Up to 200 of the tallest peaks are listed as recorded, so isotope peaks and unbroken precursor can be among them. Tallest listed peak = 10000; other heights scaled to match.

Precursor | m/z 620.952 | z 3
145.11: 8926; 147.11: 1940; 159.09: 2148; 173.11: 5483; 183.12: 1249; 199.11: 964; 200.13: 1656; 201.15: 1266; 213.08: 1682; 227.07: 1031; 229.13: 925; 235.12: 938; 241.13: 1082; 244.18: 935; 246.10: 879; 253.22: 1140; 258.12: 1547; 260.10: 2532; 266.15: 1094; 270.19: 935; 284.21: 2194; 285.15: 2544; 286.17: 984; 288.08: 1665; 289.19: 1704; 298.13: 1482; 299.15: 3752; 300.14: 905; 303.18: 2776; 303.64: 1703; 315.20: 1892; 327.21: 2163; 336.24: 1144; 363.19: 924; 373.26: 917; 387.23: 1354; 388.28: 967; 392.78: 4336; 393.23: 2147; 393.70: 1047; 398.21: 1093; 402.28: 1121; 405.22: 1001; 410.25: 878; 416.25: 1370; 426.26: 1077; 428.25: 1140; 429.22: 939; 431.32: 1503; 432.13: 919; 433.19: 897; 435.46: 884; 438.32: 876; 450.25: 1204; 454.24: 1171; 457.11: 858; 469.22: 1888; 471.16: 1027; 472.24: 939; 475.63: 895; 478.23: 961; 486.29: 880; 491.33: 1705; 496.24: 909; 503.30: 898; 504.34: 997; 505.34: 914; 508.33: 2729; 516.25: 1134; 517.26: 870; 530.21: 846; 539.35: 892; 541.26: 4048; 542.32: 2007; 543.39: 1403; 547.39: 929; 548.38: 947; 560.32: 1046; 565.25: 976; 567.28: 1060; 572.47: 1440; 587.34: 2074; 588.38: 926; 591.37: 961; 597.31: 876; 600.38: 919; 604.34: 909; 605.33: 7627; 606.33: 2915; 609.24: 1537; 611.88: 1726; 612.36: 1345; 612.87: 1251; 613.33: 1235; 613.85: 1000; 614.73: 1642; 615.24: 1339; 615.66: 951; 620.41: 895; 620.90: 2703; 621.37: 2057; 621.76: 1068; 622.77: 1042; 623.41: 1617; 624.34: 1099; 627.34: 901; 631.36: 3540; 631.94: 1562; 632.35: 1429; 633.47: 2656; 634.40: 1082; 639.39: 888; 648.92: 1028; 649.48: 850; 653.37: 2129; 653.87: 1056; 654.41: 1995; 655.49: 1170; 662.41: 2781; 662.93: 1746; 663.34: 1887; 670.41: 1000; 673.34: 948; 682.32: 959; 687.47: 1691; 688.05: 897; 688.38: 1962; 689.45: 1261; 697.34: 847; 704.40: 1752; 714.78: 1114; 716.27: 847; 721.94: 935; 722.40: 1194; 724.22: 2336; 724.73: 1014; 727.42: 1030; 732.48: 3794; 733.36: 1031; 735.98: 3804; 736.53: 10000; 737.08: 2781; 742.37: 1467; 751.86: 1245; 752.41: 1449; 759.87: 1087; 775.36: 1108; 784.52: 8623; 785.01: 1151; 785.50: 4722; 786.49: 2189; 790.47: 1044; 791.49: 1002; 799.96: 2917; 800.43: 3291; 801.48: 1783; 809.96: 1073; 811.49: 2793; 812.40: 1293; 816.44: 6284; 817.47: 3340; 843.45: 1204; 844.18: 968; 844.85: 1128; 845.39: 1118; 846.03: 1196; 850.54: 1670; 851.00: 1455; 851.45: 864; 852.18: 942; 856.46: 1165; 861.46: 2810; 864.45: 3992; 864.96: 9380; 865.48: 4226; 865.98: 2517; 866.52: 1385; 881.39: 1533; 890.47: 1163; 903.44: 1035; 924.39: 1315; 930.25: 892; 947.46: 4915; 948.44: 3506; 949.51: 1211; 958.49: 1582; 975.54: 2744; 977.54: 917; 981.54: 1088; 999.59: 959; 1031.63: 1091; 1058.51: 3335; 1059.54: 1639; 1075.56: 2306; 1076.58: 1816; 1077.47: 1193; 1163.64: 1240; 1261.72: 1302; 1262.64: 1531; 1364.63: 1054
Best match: TAYYTWQMGQAEFHK (firm)
Mods: none | Cleavages seen: 11 of 14 | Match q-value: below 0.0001 | Source protein: Secreted periplasmic Zn-dependent protease (Nmar_1638, A9A1L9) | Residues: 208-222 | Species: Nitrosopumilus maritimus | Precursor neutral mass: 1859.834 Da | Residues whose order the peaks leave open: T1-A2, Y4-T5, G9-Q10
Peak identities: a2 at 145.11; y1 at 147.11; imm(W) at 159.09; b2 at 173.11; y2 at 284.21; b3 at 336.24; y3 at 431.32; y4 at 560.32; b5 at 600.38; y5 at 631.36; y7 at 816.44; y7 M+1 at 817.47; y8 at 947.46; y8 M+1 at 948.44; y9 at 1075.56; y9 M+1 at 1076.58; y10 at 1261.72

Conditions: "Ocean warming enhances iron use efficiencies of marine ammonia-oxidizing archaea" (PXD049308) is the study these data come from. The sample was obtained from Nitrosopumilus maritimus SCM1. The sample: strain: SCM1; material: whole cells; medium: trace metal clean medium with 1 mM ammonia. Enzyme: trypsin. Instrument = Orbitrap Fusion. The fragment scans are low resolution (about ±0.5 m/z).